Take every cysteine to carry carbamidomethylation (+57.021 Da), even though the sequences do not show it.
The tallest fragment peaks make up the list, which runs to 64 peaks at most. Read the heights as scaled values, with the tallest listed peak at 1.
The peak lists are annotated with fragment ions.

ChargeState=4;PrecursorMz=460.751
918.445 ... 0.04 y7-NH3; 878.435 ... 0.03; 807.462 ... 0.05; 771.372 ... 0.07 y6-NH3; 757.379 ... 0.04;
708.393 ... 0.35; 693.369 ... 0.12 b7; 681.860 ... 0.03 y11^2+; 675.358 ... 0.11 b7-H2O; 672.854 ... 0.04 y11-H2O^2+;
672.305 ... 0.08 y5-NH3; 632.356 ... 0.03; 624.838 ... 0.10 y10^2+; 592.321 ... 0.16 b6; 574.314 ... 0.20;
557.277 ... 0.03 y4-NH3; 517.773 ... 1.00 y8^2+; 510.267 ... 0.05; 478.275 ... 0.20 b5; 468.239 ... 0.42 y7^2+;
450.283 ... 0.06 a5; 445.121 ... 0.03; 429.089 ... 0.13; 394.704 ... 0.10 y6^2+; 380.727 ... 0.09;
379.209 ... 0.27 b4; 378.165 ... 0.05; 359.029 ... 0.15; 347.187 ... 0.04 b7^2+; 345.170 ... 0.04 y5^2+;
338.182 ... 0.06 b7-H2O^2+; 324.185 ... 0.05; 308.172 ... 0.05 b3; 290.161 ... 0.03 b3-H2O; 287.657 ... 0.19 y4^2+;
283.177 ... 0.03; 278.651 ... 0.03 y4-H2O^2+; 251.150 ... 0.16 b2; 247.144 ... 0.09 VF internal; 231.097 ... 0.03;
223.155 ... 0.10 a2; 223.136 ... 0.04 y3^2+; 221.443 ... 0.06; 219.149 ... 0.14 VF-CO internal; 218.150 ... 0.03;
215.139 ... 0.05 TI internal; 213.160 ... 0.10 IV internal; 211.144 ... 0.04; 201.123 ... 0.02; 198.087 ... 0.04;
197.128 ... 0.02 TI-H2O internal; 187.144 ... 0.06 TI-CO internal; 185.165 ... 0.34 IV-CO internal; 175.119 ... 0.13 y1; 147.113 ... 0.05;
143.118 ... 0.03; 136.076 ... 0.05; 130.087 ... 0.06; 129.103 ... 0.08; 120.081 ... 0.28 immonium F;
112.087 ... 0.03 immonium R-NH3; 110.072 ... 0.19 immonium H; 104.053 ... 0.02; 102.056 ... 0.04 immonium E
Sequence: HLGAVNTIVFVDENRR (0.99)
Molecular formula: C80H130N26O24 | Calculated mass: 1838.9751 Da | Organism: Homo sapiens | Residues whose order the peaks leave open: H1-L2, N14-R15

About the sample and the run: Derived from Homo sapiens. Recorded for this sample: material: bladder tissue; method: LC-MS/MS, Q Exactive HF. Cleavage enzyme: trypsin. Precursors were fragmented using HCD.